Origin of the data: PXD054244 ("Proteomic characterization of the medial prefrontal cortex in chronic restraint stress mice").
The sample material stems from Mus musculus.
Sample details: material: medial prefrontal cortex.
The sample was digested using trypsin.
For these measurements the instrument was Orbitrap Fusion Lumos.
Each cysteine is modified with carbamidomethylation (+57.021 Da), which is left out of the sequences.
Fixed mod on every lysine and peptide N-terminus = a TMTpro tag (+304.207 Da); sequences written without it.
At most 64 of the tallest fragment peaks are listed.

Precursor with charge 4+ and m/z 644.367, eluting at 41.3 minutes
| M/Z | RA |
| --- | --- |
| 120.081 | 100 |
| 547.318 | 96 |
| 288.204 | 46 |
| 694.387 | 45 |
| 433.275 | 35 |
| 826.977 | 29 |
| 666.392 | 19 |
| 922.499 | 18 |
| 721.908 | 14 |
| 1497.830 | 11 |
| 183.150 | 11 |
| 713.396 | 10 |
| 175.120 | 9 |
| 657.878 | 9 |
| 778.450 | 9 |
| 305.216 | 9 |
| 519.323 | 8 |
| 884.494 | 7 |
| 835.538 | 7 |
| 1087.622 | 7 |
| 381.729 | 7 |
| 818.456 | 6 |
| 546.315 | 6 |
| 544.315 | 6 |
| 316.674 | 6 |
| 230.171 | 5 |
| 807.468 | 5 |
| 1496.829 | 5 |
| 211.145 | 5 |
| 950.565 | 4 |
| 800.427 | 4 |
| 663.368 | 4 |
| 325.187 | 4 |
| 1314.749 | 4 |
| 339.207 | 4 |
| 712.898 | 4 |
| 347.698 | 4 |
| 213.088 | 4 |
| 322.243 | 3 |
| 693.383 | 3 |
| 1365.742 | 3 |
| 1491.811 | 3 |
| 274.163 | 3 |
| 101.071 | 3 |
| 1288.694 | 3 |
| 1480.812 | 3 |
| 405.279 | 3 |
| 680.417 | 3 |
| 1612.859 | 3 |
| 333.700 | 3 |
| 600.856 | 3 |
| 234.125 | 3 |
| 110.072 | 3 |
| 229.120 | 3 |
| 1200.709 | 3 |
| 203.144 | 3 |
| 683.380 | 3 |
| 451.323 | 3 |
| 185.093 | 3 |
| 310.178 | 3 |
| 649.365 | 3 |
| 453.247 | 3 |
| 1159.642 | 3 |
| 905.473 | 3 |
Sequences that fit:
  QNFIDPLQNLHDKDLR - 0.99
PTMs: only the fixed ones
Share of listed intensity explained: 84%
Bonds covered: 14 of 15
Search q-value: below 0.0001
Protein: Endophilin-A1 (Sh3gl2, Q62420)
Location: 137-152
Species: Mus musculus
Measured neutral mass: 2573.439 Da
Order taken from the database: K13-D14
Assigned peaks: 120.081 -> immonium F; 547.318 -> b2; 288.204 -> y2; 694.387 -> b3; 433.275 -> b1; 826.977 -> y11 2+; 666.392 -> a3; 922.499 -> b5; 721.908 -> y9 2+; 183.150 -> int. PL-CO; 713.396 -> y9-NH3 2+; 175.120 -> y1; 657.878 -> y8 2+; 778.450 -> y10 2+; 305.216 -> cleaved tag; 519.323 -> a2; 884.494 -> y12 2+; 835.538 -> y4; 1087.622 -> y6; 544.315 -> y6 2+; 807.468 -> b4; 211.145 -> int. PL; 950.565 -> y5; 800.427 -> int. HDKD; 663.368 -> int. DKD; 1314.749 -> y8; 712.898 -> y9-H2O 2+; 213.088 -> int. DP; 101.071 -> immonium Q; 405.279 -> a1; 600.856 -> y7 2+; 110.072 -> immonium H; 229.120 -> int. ID; 1200.709 -> y7; 185.093 -> int. DP-CO; 649.365 -> y8-NH3 2+; 453.247 -> int. PLQN; 905.473 -> b5-NH3